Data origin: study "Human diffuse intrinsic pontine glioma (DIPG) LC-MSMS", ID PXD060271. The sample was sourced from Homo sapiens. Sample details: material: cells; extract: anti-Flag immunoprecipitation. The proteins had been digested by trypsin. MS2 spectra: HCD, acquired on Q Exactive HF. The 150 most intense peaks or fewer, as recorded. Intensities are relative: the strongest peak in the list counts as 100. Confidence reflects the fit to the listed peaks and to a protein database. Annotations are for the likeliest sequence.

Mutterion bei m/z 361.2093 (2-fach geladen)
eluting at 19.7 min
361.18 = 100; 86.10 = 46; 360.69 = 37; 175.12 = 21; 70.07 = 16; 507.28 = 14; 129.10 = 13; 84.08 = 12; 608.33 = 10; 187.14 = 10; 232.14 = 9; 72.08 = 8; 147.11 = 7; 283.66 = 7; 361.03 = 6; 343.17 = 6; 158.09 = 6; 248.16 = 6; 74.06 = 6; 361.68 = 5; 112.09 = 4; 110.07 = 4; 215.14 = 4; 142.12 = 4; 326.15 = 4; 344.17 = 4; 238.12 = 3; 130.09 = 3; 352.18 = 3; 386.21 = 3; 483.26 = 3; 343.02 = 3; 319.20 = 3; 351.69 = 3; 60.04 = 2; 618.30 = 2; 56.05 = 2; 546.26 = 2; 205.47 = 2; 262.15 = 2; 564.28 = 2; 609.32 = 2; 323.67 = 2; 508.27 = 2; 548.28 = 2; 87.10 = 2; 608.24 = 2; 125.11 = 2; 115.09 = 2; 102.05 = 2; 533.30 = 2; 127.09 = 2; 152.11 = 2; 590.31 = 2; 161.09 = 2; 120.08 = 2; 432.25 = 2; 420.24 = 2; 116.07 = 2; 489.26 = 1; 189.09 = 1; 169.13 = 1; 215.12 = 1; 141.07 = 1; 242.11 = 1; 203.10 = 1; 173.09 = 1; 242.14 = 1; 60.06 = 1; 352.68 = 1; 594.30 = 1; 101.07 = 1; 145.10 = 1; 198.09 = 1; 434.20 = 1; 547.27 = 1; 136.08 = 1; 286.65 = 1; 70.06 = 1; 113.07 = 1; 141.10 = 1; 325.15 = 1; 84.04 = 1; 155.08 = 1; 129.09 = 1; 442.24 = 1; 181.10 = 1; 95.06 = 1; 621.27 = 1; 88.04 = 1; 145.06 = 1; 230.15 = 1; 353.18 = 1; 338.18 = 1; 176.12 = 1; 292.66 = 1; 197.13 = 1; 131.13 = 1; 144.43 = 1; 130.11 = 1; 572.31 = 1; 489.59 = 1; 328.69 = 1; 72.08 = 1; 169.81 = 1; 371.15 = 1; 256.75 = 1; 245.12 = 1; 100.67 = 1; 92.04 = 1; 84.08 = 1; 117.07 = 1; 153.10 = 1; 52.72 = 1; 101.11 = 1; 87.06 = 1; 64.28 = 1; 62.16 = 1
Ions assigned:
147.11,y1 +K
248.16,y2 +T
319.20,y3 +A
420.24,y4 +T
507.28,y5 +S
608.33,y6 +T
215.14,b2 +LT
129.10,y1-H2O
130.09,y1-NH3
230.15,y2-H2O
489.26,y5-H2O
590.31,y6-H2O
197.13,b2-H2O
187.14,a2
60.04,S immonium
74.06,T immonium
84.08,K-NH3 immonium
86.10,L/I immonium
101.11,K immonium
87.10,L/I immonium isotope
130.11,y1-H2O isotope
Interpretation: LTSTATK
Certainty: 0.99
Competing matches: none found
Molecular formula: C30H56N8O12; Theoretical neutral mass: 720.4018 Da; Precursor mass error: +3.2 ppm; Intensity explained: 29%; Bonds covered: 6 of 6; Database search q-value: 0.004